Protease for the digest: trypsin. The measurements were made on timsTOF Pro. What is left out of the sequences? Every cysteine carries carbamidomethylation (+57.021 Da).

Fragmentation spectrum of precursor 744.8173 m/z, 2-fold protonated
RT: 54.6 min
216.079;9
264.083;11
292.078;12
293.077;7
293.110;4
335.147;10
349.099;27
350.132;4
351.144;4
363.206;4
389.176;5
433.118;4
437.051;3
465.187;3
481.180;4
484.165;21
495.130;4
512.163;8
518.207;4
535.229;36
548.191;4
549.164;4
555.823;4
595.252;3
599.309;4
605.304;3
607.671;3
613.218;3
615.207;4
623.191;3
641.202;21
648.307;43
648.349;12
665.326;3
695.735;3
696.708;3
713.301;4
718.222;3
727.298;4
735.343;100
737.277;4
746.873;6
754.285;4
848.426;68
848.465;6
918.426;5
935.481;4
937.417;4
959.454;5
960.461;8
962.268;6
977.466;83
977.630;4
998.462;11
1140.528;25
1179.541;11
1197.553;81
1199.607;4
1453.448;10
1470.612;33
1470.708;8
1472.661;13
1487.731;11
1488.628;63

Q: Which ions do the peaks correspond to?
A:
335.15,y2
535.23,y4
648.31,y5
735.34,y6
848.43,y7
977.47,y8
1140.53,y9
1197.55,y10
292.08,b2
349.10,b3
512.16,b4
641.20,b5
754.29,b6
518.21,y4-NH3
959.45,y8-H2O
1179.54,y10-H2O
623.19,b5-H2O
264.08,a2
484.17,a4
1488.63,parent
293.11,internal YE
350.13,internal GYE

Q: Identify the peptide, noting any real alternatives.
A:
- CMGYELSLAECR (secure, 99%)

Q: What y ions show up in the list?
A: y2, y4, y5, y6, y7, y8, y9 and y10.

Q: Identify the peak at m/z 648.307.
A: The peak at m/z 648.307 belongs to y5, i.e. the last 5 residues (LAECR), charge 1+.

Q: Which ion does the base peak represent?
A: For m/z 735.343, the assignment is y6: the last 6 residues (SLAECR), charge 1+.